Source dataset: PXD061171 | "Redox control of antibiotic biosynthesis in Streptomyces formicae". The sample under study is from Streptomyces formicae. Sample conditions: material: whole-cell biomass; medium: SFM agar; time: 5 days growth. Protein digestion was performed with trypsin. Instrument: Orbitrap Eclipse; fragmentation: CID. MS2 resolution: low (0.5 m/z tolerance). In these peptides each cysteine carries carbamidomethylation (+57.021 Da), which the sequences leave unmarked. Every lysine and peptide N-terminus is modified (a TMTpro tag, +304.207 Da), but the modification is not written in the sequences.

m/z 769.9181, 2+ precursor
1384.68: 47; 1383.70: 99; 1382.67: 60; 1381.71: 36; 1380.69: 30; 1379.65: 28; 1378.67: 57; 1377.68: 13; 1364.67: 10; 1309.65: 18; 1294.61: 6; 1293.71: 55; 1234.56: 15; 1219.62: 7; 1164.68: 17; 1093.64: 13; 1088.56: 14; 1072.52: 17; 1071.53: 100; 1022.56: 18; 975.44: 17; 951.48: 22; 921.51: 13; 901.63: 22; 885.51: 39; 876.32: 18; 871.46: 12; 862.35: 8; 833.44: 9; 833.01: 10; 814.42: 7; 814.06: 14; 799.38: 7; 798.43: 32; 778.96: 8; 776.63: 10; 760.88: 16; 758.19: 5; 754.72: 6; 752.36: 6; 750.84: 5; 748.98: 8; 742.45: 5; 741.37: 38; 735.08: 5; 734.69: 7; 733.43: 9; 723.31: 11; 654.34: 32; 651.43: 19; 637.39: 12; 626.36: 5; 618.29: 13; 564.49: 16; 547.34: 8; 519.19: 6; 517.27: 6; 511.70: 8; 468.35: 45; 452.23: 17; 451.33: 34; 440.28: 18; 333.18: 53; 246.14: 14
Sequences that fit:
  YWSPIAAAEAR (prob. 99%)
Modified residues: only the fixed ones; Formula: C65[13C]7H108N16[15N]2O19; Monoisotopic mass: 1537.8214 Da; Precursor mass error: +0.2 ppm; Share of listed intensity explained: 40%; Bond coverage: 9 of 10; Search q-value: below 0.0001; Protein match: Dimethylglycine oxidase (KY5_1140, A0A291Q3R3); Neutral mass: 1537.822 Da; Stretches of unproven order: P4-I5
Annotated peaks:
| m/z | ion |
|---|---|
| 1071.53 | y10 |
| 1293.71 | b9 |
| 468.35 | b1 |
| 885.51 | y9 |
| 741.37 | b3 |
| 654.34 | b2 |
| 798.43 | y8 |
| 951.48 | b5 |
| 1022.56 | b6 |
| 440.28 | a1 |
| 1072.52 | y10 13C |
| 1164.68 | b8 |
| 760.88 | parent-H2O++ |
| 246.14 | y2 |
| 1093.64 | b7 |
| 723.31 | b3-H2O |
| 1364.67 | b10 |
| 799.38 | y8 13C |
| 517.27 | y5 |
| 1294.61 | b9 13C |
| 626.36 | a2 |
| 742.45 | b3 13C |